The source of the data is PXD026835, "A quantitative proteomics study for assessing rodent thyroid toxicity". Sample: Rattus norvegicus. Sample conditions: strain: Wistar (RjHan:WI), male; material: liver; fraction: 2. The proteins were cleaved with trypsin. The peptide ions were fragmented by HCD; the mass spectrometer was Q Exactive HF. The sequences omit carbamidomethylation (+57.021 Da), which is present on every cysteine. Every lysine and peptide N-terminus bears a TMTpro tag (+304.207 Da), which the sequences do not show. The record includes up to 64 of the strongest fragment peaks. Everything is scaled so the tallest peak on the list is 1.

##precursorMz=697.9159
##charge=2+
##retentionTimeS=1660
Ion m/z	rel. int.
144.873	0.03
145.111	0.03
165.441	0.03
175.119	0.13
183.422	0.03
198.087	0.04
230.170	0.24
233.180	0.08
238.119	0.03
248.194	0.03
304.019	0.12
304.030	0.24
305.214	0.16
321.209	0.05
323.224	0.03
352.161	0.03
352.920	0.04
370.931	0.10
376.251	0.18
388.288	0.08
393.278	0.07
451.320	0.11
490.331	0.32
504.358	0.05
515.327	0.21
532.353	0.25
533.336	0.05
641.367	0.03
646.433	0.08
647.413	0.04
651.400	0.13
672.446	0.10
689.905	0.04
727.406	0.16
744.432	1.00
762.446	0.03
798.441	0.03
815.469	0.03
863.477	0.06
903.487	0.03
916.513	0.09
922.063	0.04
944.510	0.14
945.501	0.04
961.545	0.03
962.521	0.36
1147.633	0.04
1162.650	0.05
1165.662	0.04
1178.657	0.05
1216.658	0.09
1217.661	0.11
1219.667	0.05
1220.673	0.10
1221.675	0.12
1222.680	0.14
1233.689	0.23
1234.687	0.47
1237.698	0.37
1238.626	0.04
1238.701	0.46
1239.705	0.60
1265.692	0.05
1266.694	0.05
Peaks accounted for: whole tag 305.214; b1+ 376.251; y1+ 451.320; a2+ 504.358; b2-NH3+ 515.327; b2+ 532.353; y3+ 651.400; b4-NH3+ 727.406; b4+ 744.432; b5-NH3+ 798.441; b5+ 815.469; y5+ 863.477; a6+ 916.513; b6+ 944.510
What it could be:
1. ARPDAEK [90%]
PTMs: only the fixed ones | Chemical formula: C48[13C]14H105N13[15N]4O18 | Calculated monoisotopic mass: 1393.8175 Da | Bonds covered: 5 of 6 | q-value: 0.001 | Protein's organism: Rattus norvegicus | Order taken from the database: P3-D4